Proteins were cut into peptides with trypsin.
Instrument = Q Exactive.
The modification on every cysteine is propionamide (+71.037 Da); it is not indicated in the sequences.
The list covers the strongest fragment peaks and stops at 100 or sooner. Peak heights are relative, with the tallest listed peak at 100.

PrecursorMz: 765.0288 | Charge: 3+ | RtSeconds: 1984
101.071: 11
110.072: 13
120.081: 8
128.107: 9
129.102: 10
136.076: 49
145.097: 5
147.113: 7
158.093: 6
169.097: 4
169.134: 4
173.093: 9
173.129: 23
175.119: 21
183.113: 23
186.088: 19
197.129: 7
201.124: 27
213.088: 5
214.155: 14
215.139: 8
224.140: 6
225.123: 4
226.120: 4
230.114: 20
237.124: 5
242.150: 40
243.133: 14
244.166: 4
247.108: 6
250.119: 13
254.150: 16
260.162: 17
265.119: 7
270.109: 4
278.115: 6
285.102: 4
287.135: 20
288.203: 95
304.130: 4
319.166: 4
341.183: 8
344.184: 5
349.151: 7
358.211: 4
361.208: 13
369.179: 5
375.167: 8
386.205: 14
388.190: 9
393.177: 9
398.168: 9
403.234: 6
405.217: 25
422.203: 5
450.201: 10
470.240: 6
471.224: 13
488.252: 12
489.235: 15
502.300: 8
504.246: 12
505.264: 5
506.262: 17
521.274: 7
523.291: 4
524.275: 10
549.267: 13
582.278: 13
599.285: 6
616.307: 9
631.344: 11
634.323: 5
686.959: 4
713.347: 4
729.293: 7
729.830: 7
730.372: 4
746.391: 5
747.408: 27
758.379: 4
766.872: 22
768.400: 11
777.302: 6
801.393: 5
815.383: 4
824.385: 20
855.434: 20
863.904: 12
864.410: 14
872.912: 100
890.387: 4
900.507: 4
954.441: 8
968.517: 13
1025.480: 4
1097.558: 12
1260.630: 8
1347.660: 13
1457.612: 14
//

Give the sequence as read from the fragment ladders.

Converting the precursor at m/z 765.0288 (3+) to neutral mass gives 2292.065 Da.

For the y series, read from the C-terminus and start from water plus a proton (19.018):
y1 175.119: +156.101 = R
y2 288.203: +113.084 = L/I
y3 403.234: +115.031 = D
y4 502.300: +99.066 = V
y5 631.344: +129.044 = E
y6 768.400: +137.056 = H
y7 855.434: +87.034 = S
y8 968.517: +113.083 = L/I
y9 1097.558: +129.041 = E
y10 1260.630: +163.072 = Y
y11 1347.660: +87.030 = S
The whole peptide (MH+) lies 945.41 above the last y ion, matching an open gap

The b series goes from the N-terminus, and its starting value is a proton (1.007):
b2 201.124: +200.117 = tentatively L/I + S, or T + V, order unknown
b4 386.205: +185.081 = tentatively A + N, or G + Q, order unknown
b5 549.267: +163.062 = Y

b 549.267 plus y 1347.660 differs from the neutral mass plus two protons by 397.15 = an open gap

From these steps alone: [200.117][185.081]Y[397.15]SYELSHEVDLR. Any L could be I.

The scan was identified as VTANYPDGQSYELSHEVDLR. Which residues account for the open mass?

- VT: calculated 200.116, observed 200.117
- AN: calculated 185.080, observed 185.081
- PDGQ: calculated 397.160, observed 397.15
Total: 2292.066 Da calculated, 2292.065 Da from the precursor.

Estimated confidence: 0.99
Ions assigned: 872.912 = y15(2+) | 288.203 = y2 | 136.076 = Imm-Y | 201.124 = b2 | 183.113 = b2-H2O | 173.129 = a2 | 766.872 = y13(2+) | 175.119 = y1 | 855.434 = y7 | 824.385 = y14(2+) | 287.135 = internal-TAN | 186.088 = internal-AN | 254.150 = b3-H2O | 243.133 = internal-EL | 386.205 = b4 | 864.410 = y15-H2O(2+) M+1 | 549.267 = b5 | 968.517 = y8 | 250.119 = internal-NY-CO | 110.072 = Imm-H | 1347.660 = y11 | 1097.558 = y9 | 863.904 = y15-H2O(2+) | 101.071 = Imm-Q | 768.400 = y6 | 631.344 = y5 | 450.201 = internal-TANY | 398.168 = internal-PDGQ | 173.093 = internal-TA | 375.167 = internal-NYP | 1260.630 = y10 | 215.139 = internal-EL-CO | 502.300 = y4 | 954.441 = y16(2+) | 521.274 = a5 | 349.151 = internal-ANY | 278.115 = internal-NY | 158.093 = y1-NH3 | 403.234 = y3 | 145.097 = internal-TA-CO | 369.179 = b4-NH3 | 213.088 = internal-PD | 244.166 = a3 | 815.383 = y14-H2O(2+) | 225.123 = internal-EL-H2O | 358.211 = a4 | 270.109 = internal-PDG